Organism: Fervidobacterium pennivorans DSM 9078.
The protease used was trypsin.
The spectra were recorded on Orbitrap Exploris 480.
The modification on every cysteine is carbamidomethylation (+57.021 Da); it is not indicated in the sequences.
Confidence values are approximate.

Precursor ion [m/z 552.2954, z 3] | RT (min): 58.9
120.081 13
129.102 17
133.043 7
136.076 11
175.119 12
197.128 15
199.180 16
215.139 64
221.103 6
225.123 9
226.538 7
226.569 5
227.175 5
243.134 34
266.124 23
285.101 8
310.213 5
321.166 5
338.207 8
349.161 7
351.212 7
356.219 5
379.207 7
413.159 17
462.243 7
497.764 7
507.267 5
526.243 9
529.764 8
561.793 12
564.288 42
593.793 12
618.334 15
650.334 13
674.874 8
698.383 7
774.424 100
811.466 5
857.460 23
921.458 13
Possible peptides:
1) ELIIGAHM[+15.9949]PIGGGFAR, high
Molecular formula: C74H119N21O20S
Precursor error: -1.0 ppm
Share of listed intensity explained: 79%
Cleavages seen: 9 of 15
Protein's organism: Fervidobacterium pennivorans
Observed mass: 1653.864 Da
Residues whose order the peaks leave open: E1-L2, G5-A6, P9-I10, G12-A15
Explained peaks:
y1 175.119
y5 507.267
y6 564.288
y8 774.424
y9 921.458
y10 2+ 529.764
y12 2+ 593.793
y13 2+ 650.334
b2 243.134
b3 356.219
y8-NH3 2+ 379.207
y9-CH4SO 857.460
y10-CH4SO 2+ 497.764
y12-CH4SO 2+ 561.793
y13-CH4SO 2+ 618.334
b2-H2O 225.123
b3-H2O 338.207
a2 215.139
int. LI-CO 199.180
int. LI 227.175
int. GAH 266.124
int. HM[+15.9949] 285.101
int. GAHM[+15.9949] 413.159
immonium F 120.081